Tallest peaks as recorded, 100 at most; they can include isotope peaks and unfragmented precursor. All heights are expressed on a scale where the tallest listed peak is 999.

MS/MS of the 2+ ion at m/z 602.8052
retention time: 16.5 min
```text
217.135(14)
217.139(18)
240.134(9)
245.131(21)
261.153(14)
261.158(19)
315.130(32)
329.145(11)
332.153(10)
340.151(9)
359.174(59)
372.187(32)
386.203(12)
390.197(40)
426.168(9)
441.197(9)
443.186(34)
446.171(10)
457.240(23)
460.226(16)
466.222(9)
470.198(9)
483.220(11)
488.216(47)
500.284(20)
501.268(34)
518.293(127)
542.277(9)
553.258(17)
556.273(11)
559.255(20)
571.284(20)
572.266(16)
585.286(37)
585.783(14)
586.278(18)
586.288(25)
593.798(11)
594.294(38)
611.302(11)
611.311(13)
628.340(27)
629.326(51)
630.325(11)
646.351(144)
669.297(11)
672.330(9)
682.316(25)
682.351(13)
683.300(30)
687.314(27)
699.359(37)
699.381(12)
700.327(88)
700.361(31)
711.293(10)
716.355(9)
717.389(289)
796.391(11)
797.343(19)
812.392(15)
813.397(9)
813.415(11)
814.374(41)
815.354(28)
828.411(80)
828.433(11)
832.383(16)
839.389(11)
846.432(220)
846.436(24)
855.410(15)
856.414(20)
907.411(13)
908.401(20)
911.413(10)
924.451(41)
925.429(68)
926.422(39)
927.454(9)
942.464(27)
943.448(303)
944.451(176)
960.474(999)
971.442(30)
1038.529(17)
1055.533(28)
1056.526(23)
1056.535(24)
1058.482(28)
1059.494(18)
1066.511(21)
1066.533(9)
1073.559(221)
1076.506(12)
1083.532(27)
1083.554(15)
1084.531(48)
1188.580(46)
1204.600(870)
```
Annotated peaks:
ion	m/z
y2	261.158
y3	390.197
y4	518.293
y5	646.351
y6	717.389
y7	846.432
y8	960.474
y9	1073.559
b2	245.131
b3	359.174
b4	488.216
b5	559.255
b6	687.314
y3-H2O	372.187
y4-H2O	500.284
y4-NH3	501.268
y5-H2O	628.340
y5-NH3	629.326
y6-H2O	699.381
y8-H2O	942.464
y8-NH3	943.448
b6-H2O	669.297
a2	217.135
a4	460.226
parent-H2O++	593.798
parent-NH3++	594.294
parent	1204.600
int NEA	315.130
int EAQ	329.145
int QKE	386.203
int NEAQ	443.186
int EAQK	457.240
y5-NH3 isotope	630.325
y8-NH3 isotope	944.451
Suggested sequence: MINEAQKENK (firm)
Modified residues: none; Elemental formula: C49H85N15O18S; Explained intensity: 74%; Bond coverage: 8 of 9; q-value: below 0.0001; Protein: Glycine zipper 2TM domain-containing protein (D1631_14620, A0A3M7LBG9); Order taken from the database: N9-K10

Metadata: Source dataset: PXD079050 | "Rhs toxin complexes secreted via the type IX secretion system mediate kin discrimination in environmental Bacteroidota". Sample species: Chryseobacterium nematophagum. Digestion of the proteins employed trypsin. Instrument of acquisition: timsTOF HT.